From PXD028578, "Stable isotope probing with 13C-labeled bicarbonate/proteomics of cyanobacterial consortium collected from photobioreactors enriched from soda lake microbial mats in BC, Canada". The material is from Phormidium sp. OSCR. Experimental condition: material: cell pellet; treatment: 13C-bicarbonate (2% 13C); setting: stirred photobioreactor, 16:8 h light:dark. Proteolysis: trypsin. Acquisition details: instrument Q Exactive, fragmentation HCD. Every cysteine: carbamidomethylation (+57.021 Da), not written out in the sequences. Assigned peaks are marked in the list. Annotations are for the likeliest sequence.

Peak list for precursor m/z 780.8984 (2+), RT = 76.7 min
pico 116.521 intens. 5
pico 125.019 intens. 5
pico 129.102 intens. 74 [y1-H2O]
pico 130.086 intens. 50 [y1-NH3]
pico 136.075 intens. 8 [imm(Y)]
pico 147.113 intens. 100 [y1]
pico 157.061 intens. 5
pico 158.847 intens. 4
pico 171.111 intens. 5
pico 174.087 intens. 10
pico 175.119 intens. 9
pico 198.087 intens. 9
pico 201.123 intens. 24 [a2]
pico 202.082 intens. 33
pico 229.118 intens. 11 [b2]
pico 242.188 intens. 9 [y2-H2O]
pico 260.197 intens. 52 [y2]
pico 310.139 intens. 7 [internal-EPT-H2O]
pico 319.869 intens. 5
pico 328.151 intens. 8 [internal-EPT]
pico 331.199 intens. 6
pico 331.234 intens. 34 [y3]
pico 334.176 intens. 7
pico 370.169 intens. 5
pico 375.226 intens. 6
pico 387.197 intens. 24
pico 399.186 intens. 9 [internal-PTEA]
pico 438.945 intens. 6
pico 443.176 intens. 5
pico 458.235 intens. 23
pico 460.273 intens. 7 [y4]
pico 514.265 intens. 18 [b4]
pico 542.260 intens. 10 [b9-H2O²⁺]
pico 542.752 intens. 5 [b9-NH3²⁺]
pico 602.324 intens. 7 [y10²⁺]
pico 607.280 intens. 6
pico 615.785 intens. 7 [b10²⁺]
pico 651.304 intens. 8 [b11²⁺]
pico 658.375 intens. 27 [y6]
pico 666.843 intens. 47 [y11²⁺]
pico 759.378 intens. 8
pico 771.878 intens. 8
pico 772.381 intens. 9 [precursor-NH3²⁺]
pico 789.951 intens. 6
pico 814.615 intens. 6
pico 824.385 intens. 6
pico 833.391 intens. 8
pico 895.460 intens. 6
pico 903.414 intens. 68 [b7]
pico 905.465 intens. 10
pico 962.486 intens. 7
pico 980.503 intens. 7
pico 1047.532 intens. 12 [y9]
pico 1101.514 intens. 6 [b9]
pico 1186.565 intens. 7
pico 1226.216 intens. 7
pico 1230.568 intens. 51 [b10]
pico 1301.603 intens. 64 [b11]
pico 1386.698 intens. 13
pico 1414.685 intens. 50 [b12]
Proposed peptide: VEERPYEPTEALK (confident, 99%)
Modifications: none; Molecular formula: C69H109N17O24; Monoisotopic mass: 1559.7831 Da; Precursor mass error: -0.6 ppm; Explained intensity: 74%; Stretches of unproven order: V1-E2, P5-E7, P8-T9